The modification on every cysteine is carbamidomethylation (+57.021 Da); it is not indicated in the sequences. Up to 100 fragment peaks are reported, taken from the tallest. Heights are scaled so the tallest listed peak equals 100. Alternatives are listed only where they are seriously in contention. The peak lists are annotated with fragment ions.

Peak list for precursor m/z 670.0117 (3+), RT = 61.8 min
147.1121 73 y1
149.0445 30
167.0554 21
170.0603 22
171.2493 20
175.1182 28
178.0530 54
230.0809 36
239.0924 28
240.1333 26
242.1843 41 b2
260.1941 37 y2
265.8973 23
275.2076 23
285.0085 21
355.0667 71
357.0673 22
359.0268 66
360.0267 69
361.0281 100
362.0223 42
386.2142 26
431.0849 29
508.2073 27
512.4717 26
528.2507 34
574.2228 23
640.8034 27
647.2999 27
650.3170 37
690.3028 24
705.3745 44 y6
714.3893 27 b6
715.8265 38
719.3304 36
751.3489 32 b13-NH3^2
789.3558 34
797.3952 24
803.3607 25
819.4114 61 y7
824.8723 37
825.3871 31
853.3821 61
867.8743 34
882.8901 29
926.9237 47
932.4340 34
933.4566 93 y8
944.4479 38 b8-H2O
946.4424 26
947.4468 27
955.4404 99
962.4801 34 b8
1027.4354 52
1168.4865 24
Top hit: LKNINMTM[Oxidation]INNTNTELK
Match confidence: strong
Alternative assignments: LKNINM[Oxidation]TMINNTNTELK, very weak
Modifications: oxidation on M8
Chemical formula: C83H146N24O29S2
Theoretical neutral mass: 2007.0129 Da
Precursor mass error: +0.2 ppm
Bonds covered: 8 of 16
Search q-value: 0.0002
Taxon: Bacillus atrophaeus
Precursor neutral mass: 2007.013 Da

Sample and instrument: This one is from Bacillus atrophaeus ATCC 9372. Experimental condition: strain: ATCC 9372; material: spores; extract: SDS-PAGE single band, trypsin digest. Digestion protease: trypsin. The mass spectrometer used for acquisition was Q Exactive HF.